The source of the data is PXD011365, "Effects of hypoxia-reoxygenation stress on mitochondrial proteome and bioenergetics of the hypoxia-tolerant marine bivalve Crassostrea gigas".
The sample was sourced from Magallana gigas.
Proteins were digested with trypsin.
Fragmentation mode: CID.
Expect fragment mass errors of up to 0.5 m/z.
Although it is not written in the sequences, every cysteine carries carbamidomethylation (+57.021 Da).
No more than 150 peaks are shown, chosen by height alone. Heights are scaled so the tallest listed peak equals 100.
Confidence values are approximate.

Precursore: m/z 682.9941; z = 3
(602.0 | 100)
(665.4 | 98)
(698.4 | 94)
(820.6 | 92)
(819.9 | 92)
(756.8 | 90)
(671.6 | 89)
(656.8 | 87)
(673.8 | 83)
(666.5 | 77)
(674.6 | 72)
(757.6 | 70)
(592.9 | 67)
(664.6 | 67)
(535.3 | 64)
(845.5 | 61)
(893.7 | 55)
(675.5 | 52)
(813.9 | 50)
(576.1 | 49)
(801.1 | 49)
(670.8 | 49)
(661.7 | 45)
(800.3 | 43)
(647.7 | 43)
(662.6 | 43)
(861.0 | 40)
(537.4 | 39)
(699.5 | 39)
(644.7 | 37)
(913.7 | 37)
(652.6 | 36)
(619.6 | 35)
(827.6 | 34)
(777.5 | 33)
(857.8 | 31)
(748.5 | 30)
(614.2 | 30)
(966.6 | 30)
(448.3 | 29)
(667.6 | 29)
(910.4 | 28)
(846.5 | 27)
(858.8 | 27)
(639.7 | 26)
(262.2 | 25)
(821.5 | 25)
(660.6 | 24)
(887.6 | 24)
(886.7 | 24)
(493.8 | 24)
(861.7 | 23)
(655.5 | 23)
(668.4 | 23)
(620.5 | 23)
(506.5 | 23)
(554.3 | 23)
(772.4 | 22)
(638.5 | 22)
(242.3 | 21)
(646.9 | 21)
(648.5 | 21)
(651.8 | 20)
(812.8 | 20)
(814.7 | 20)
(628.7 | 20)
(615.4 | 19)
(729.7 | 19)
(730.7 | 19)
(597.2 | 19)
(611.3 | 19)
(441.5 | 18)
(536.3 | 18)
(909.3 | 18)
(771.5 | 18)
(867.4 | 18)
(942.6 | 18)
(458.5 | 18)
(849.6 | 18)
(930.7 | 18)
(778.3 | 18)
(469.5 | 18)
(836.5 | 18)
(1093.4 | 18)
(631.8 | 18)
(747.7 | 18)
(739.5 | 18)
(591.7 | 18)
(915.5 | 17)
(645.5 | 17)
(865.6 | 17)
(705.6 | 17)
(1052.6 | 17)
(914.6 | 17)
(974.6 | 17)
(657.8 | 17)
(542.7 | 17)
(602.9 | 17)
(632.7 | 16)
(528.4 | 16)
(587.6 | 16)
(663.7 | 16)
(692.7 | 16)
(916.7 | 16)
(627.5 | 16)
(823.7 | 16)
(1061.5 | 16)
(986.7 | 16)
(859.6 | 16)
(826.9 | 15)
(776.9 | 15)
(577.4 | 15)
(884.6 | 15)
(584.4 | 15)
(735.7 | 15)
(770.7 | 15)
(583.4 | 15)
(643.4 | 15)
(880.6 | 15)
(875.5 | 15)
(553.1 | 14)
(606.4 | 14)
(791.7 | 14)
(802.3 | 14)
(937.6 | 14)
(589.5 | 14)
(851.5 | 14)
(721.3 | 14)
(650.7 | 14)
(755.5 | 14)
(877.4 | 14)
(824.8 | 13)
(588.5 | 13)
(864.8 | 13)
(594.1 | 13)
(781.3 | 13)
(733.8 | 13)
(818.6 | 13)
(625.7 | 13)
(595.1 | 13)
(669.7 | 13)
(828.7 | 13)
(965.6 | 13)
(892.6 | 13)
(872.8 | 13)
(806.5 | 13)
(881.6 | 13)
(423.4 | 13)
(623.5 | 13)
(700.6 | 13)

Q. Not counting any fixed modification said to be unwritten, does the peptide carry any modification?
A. No, there is none to report.

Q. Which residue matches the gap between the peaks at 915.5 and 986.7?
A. gap=71.2; residue=alanine (A); residue mass=71.0

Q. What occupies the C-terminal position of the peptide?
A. Arginine, written R.

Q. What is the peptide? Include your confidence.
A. WSFRPAGLASEFYSADSR
Estimated confidence: 99%

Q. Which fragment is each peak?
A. y2 262.2; y4 448.3; y5 535.3; y6 698.4; y7 845.5; y8 974.6; y9 1061.5; y11++ 623.5; y15++ 813.9; b4 577.4; b8 915.5; b9 986.7; b10++ 537.4; b11++ 602.0; b13++ 756.8; b16++ 893.7; y5 M+1 536.3; y6 M+1 699.5; y7 M+1 846.5

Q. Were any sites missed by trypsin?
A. No missed sites.

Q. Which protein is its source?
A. GPI transamidase component PIG-T (CGI_10007197, K1QEM4), residues 111 to 128.

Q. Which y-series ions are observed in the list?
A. y2, y4, y5, y6, y7, y8, y9, y11 and y15.